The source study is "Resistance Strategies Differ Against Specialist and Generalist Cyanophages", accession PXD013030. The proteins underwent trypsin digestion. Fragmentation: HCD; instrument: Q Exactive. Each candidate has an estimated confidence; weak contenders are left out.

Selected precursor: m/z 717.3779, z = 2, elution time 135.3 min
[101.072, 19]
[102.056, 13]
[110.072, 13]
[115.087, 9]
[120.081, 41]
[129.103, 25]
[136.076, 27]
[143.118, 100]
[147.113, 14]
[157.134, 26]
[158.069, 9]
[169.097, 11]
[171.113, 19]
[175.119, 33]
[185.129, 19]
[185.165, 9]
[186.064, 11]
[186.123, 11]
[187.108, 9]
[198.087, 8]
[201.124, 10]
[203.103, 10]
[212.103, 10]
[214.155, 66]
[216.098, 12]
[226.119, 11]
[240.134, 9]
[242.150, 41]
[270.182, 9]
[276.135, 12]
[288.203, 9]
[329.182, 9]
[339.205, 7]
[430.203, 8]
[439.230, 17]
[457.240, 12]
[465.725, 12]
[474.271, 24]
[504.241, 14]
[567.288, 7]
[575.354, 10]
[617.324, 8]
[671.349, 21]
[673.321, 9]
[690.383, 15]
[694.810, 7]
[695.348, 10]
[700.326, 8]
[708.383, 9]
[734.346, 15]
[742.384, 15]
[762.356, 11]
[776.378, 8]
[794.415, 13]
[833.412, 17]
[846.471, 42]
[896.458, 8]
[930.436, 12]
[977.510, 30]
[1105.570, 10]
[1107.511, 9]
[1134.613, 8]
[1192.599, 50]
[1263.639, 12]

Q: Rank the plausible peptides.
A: [Carbamidomethyl]-LASQMGVDLSTVR (0.85)

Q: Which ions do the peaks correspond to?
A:
m/z 143.118: a1
m/z 214.155: a2
m/z 1192.599: y11
m/z 846.471: y8
m/z 242.150: b2
m/z 175.119: y1
m/z 977.510: y9
m/z 101.072: imm Q
m/z 171.113: b1
m/z 439.230: b4-H2O
m/z 690.383: y6
m/z 1263.639: y12
m/z 216.098: int(SQ)
m/z 457.240: b4
m/z 201.124: int(LS)
m/z 575.354: y5
m/z 1105.570: y10
m/z 329.182: b3
m/z 198.087: int(SQ-H2O)